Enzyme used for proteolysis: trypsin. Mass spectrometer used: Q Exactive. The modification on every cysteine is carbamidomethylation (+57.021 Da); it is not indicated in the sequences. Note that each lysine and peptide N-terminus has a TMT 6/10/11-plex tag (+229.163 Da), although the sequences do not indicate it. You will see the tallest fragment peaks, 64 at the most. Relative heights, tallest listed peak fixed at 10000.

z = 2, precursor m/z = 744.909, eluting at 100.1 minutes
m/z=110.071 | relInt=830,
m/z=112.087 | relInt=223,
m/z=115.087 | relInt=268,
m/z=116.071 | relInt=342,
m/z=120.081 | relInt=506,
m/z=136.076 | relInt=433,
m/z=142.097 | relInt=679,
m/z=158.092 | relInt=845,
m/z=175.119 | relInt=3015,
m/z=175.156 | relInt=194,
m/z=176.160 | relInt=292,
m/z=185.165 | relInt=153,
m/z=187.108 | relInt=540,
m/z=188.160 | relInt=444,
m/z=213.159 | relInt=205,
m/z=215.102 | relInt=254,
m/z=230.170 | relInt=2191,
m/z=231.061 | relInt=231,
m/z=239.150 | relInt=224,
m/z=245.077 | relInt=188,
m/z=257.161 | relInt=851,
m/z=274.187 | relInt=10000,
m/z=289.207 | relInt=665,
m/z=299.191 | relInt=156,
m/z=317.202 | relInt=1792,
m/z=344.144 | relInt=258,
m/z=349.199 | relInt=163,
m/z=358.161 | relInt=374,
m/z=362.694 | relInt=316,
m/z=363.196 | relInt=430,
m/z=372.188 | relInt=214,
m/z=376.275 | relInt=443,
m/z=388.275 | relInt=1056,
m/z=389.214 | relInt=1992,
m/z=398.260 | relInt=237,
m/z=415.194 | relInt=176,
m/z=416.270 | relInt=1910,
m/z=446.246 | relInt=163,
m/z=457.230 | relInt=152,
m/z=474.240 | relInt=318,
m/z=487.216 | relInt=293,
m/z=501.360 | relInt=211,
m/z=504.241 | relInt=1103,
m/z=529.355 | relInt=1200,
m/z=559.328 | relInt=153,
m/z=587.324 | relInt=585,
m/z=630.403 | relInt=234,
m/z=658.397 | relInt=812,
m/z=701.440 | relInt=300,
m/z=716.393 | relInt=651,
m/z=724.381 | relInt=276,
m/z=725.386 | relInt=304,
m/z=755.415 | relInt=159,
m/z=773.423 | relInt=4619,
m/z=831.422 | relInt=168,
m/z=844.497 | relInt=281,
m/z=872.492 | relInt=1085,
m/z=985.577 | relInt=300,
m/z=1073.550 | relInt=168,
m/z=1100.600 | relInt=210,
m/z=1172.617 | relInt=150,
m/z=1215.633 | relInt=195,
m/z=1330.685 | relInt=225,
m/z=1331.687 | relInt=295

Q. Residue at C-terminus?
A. R (arginine).

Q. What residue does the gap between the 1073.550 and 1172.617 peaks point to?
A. Delta = 99.067; match: valine (V) (residue mass 99.068).

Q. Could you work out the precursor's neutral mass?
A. 1487.803 Da, obtained as 2 × (m/z − 1.00728).

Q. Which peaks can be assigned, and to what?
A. R-NH3 immonium = 112.09 | y1-NH3 = 158.09 | y1 = 175.12 | int. VI-CO = 185.17 | int. DV-CO = 187.11 | int. VI = 213.16 | int. DV = 215.10 | whole tag = 230.17 | int. N(deam)D = 231.06 | int. ED = 245.08 | y2-NH3 = 257.16 | y2 = 274.19 | a1 = 289.21 | b1 = 317.20 | int. EDV = 344.14 | int. IED = 358.16 | y3-NH3 = 372.19 | a2 = 388.28 | y3 = 389.21 | b2-H2O = 398.26 | b2 = 416.27 | int. VIED = 457.23 | y4-NH3 = 487.22 | a3 = 501.36 | y4 = 504.24 | b3 = 529.36 | a4 = 630.40 | b4 = 658.40 | y6 = 716.39 | b5-H2O = 755.42 | b5 = 773.42 | y7 = 831.42 | a6 = 844.50 | b6 = 872.49 | b7 = 985.58 | y9 = 1073.55 | b8 = 1100.60 | y10 = 1172.62 | b9 = 1215.63

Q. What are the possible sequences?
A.
  SVIEDVIN(deam)DVR (prob. 99%)

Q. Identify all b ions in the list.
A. b1, b2, b3, b4, b5, b6, b7, b8 and b9.

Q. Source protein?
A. Transcription initiation factor IIA subunit 1 (GTF2A1, P52655), residues 16 to 26.